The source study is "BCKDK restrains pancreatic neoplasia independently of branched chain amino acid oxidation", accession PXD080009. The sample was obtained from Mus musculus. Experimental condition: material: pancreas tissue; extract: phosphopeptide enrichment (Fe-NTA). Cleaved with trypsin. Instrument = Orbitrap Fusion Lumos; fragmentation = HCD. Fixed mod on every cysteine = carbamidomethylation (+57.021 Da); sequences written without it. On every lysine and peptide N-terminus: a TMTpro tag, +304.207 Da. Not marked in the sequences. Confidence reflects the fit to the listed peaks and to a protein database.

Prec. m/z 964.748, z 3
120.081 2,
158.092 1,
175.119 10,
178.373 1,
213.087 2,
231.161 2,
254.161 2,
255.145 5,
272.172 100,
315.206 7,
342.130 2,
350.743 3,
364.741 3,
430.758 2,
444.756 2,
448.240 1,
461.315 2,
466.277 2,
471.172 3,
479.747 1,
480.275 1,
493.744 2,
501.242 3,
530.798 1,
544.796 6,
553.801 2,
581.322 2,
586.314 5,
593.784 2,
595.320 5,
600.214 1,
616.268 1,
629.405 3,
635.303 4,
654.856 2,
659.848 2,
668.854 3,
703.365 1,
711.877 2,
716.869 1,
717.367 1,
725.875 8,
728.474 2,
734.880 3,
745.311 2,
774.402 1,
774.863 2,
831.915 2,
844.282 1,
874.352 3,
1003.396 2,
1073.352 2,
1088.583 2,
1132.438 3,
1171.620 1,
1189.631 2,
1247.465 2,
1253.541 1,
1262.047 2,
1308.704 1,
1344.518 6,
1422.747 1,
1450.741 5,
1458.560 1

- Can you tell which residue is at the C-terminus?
  Residue: arginine (R).

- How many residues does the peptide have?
  A total of 21 residues.

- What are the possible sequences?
  RVS(+79.97)VCAETFNPDEEEEDNDPR, very high, 99%

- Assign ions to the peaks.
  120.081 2 imm F,
158.092 1 y1-NH3,
175.119 10 y1,
178.373 1 ?,
213.087 2 internal-PD,
231.161 2 b1(2+),
254.161 2 y2-H2O,
255.145 5 y2-NH3,
272.172 100 y2,
315.206 7 b3-H3PO4(2+),
342.130 2 internal-PDE,
350.743 3 ?,
364.741 3 b4-H3PO4(2+),
430.758 2 ?,
444.756 2 b5-H3PO4(2+),
448.240 1 ?,
461.315 2 b1,
466.277 2 ?,
471.172 3 internal-PDEE,
479.747 1 ?,
480.275 1 b6-H3PO4(2+),
493.744 2 b5(2+),
501.242 3 y4,
530.798 1 ?,
544.796 6 b7-H3PO4(2+),
553.801 2 ?,
581.322 2 ?,
586.314 5 ?,
593.784 2 b7(2+),
595.320 5 b8-H3PO4(2+),
600.214 1 internal-PDEEE,
616.268 1 y5,
629.405 3 b3-H3PO4,
635.303 4 b8-H2O(2+),
654.856 2 ?,
659.848 2 ?,
668.854 3 b9-H3PO4(2+),
703.365 1 ?,
711.877 2 ?,
716.869 1 ?,
717.367 1 ?,
725.875 8 b10-H3PO4(2+),
728.474 2 b4-H3PO4,
734.880 3 ?,
745.311 2 y6,
774.402 1 b11-H3PO4(2+),
774.863 2 b10(2+),
831.915 2 b12-H3PO4(2+),
844.282 1 ?,
874.352 3 y7,
1003.396 2 y8,
1073.352 2 ?,
1088.583 2 b7-H3PO4,
1132.438 3 y9,
1171.620 1 ?,
1189.631 2 b8-H3PO4,
1247.465 2 y10,
1253.541 1 ?,
1262.047 2 b19-H3PO4(2+),
1308.704 1 ?,
1344.518 6 y11,
1422.747 1 ?,
1450.741 5 b10-H3PO4,
1458.560 1 y12